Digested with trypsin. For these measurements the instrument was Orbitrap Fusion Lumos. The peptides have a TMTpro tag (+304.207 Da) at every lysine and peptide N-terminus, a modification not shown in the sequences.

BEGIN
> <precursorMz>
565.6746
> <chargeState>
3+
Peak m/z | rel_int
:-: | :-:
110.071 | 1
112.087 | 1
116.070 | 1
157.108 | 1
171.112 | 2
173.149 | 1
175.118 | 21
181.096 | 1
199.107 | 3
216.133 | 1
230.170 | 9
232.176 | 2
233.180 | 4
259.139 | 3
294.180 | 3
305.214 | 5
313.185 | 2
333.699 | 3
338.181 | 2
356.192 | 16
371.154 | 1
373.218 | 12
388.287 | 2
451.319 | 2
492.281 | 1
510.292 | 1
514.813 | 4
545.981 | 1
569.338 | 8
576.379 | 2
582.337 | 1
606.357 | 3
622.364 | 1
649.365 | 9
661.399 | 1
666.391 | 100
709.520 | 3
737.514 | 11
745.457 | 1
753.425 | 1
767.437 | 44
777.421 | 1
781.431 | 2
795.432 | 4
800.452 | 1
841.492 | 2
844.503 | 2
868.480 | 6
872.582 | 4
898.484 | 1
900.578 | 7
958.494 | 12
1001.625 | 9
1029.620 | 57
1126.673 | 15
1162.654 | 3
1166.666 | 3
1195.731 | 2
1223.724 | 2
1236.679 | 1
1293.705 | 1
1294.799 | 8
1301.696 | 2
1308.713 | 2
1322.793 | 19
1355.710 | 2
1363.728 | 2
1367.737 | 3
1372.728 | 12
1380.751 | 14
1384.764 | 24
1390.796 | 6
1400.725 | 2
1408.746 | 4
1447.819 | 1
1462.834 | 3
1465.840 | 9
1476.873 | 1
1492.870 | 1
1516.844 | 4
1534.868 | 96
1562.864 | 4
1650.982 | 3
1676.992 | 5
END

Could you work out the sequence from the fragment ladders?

Precursor (3+) at m/z 565.6746: neutral mass 1694.002 Da.

y series | from C-terminus | start H2O + H+ (19.018):
y1 175.118: +156.100 = R
y3 373.218: +198.100 = a mass that would fit P + T
y5 569.338: +196.120 = a mass that would fit P + V
y6 666.391: +97.053 = P
y7 795.432: +129.041 = E
y8 958.494: +163.062 = Y
MH+ exceeds the last y ion by 736.52, corresponding to K(+304.21) with the terminal +304.21

From the N-terminus, the b series, with one proton (1.007) as its origin:
b1 737.514: +736.507 = K(+304.21) with the terminal +304.21
b2 900.578: +163.064 = Y
b3 1029.620: +129.042 = E
b4 1126.673: +97.053 = P
b5 1223.724: +97.051 = P
b6 1322.793: +99.069 = V
How far from the last b ion to MH+ minus water? 354.21 = a stretch that the mass alone does not identify

Combined: KYEPPV[198.100]R. These steps give only the mass of each gap.

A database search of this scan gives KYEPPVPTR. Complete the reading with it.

PT weighs 198.100, for the gap of 198.100.
Whole peptide: calculated 1694.001 Da, measured 1694.002.

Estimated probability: 0.99
Ions assigned:
imm. R-NH3 112.087
y1-H2O 157.108
int PT-CO 171.112
y1 175.118
int PT-H2O 181.096
int PT 199.107
y2-NH3 259.139
int PPV 294.180
intact tag 305.214
y6 2+ 333.699
y3-NH3 356.192
y3 373.218
int PPVPT 492.281
y5 569.338
y6-NH3 649.365
y6 666.391
a1 709.520
b1 737.514
y7-H2O 777.421
y7 795.432
a2 872.582
b2 900.578
y8 958.494
a3 1001.625
b3 1029.620
b4 1126.673
a5 1195.731
b5 1223.724
a6 1294.799
b6 1322.793